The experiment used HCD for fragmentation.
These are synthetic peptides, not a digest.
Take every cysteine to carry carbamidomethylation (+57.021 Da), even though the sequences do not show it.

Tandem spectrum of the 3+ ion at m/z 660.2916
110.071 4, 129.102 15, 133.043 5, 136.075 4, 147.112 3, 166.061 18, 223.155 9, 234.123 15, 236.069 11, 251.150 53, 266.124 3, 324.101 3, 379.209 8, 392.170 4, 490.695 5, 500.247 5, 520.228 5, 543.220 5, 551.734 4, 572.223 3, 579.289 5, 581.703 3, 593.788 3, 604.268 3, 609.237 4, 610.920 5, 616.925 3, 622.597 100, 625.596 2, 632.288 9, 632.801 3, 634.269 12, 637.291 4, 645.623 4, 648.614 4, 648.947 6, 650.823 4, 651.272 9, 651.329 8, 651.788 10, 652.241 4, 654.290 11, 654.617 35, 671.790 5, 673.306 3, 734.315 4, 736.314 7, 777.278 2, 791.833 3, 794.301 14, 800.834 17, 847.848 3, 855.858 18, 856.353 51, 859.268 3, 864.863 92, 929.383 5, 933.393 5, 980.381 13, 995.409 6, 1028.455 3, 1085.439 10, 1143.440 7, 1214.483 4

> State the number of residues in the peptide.
15 amino acid residues.

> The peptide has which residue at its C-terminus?
Arginine (R).

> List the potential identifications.
IHQEEKAYWCNQCGR
Confidence: near certain

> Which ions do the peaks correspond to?
110.07  immonium H
133.04  immonium C(cam)
136.08  immonium Y
223.16  a2
251.15  b2
266.12  int(HQ)
379.21  b3
392.17  y3
490.70  y7++
500.25  b8++
520.23  y4
572.22  y8++
622.60  y14+++
634.27  y5
637.29  b5
654.29  precursor-H2O+++
654.62  precursor-NH3+++
671.79  y10++
673.31  b10++
736.31  y11++
777.28  y6-NH3
791.83  y12-H2O++
794.30  y6
800.83  y12++
855.86  y13-H2O++
856.35  y13-NH3++
864.86  y13++
933.39  y14++
980.38  y7
1143.44  y8
1214.48  y9